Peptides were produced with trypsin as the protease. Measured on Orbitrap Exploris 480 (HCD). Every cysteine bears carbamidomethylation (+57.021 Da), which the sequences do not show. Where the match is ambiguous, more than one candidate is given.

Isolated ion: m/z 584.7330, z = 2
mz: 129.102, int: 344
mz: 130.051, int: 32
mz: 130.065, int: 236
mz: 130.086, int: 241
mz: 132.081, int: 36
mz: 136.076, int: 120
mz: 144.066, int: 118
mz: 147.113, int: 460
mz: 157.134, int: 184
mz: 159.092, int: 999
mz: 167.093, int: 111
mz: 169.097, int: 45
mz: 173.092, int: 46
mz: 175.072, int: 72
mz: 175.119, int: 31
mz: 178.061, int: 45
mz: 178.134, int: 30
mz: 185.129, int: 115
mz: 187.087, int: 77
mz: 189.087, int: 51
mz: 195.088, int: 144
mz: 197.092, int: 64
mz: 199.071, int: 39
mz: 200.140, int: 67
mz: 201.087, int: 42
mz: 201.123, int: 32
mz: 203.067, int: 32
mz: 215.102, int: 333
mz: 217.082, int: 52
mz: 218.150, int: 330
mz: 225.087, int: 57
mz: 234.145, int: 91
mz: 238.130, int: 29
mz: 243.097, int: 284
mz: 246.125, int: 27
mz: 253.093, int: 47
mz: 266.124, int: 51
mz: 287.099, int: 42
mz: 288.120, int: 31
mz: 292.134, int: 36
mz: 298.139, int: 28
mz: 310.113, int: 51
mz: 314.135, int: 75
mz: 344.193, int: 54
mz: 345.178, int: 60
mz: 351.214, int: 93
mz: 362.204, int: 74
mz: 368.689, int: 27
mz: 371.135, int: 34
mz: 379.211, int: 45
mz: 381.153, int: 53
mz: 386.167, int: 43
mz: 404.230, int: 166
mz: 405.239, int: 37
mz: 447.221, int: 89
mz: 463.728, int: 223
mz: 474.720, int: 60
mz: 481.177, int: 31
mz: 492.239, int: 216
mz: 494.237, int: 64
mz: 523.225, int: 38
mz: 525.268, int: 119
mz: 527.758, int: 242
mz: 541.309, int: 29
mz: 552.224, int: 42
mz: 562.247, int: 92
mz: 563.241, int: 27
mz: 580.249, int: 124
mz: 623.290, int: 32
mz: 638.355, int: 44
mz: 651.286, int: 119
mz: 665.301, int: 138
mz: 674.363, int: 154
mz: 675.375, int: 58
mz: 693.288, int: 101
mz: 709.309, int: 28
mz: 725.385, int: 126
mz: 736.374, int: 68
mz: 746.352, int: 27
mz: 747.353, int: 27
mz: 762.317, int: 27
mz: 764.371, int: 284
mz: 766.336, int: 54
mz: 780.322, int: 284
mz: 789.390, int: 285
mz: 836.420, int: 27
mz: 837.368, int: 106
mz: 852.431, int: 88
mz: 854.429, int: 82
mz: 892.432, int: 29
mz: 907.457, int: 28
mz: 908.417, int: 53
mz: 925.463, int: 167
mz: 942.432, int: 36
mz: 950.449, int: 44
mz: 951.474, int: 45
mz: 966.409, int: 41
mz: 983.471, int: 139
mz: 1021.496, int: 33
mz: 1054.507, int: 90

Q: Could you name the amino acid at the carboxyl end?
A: Lysine (K).

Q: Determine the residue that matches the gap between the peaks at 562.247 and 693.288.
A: Observed 131.041, residue mass 131.040, matched to methionine (M).

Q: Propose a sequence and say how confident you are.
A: DSWSMDGNEK
Estimated probability: 99%

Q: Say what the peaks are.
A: y1-H2O at 129.102, y1-NH3 at 130.086, y1 at 147.113, immonium W at 159.092, a2 at 175.072, b2 at 203.067, internal DGN at 287.099, b3-H2O at 371.135, y4 at 447.221, y5 at 562.247, y6 at 693.288, y7-H2O at 762.317, y7 at 780.322, y8 at 966.409

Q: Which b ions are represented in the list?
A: b2.

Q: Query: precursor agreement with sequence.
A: The theoretical m/z is 584.7324, which gives an error of +1.0 ppm.